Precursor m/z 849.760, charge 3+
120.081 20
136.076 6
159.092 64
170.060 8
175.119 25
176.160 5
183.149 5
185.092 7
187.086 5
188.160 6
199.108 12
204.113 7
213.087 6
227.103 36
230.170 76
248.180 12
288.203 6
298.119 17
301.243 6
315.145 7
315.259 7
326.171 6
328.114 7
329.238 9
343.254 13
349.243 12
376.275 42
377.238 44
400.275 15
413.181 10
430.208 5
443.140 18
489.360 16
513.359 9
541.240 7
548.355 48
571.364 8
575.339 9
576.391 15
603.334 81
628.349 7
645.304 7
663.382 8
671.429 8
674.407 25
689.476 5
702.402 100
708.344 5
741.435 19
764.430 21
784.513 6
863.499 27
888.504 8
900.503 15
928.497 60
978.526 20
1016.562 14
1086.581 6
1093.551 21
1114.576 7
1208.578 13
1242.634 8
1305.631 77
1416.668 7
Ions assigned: 175.119 (y1), 288.203 (y2), 548.355 (y4), 663.382 (y5), 764.430 (y6), 863.499 (y7), 978.526 (y8), 1093.551 (y9), 1208.578 (y10), 1305.631 (y11), 377.238 (b1), 603.334 (b3), 702.402 (b4), 928.497 (b6), 1114.576 (b7), 1242.634 (b8), 1416.668 (y12-NH3), 708.344 (y12-H2O 2+), 349.243 (a1), 575.339 (a3), 674.407 (a4), 900.503 (a6), 1086.581 (a7), 185.092 (int. PD-CO), 199.108 (int. PE-CO), 213.087 (int. PD), 227.103 (int. PE), 315.145 (int. WQ), 326.171 (int. PEV), 328.114 (int. PDD), 413.181 (int. PEW), 443.140 (int. PDDD), 541.240 (int. PEWQ), 120.081 (imm(F)), 159.092 (imm(W)), 230.170 (cleaved tag)
Interpretation: (tmt)-FPEVPEWQPDDDVTDFILR 99%
Mods: a TMT 6/10/11-plex tag on the N-terminus
Chemical formula: C115[13C]4H172N25[15N]O36
Calculated mass: 2546.2532 Da
Explained intensity: 76%
Bonds covered: 15 of 18
Source protein: DNA-directed RNA polymerase I subunit RPA2 (Polr1B, P20028)
Position in protein: 311-329
Observed mass: 2546.258 Da

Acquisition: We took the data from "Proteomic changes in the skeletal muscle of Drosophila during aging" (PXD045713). Sample organism: Drosophila melanogaster. The proteins were cleaved with trypsin. Fragmentation by HCD; spectra measured on Orbitrap Fusion.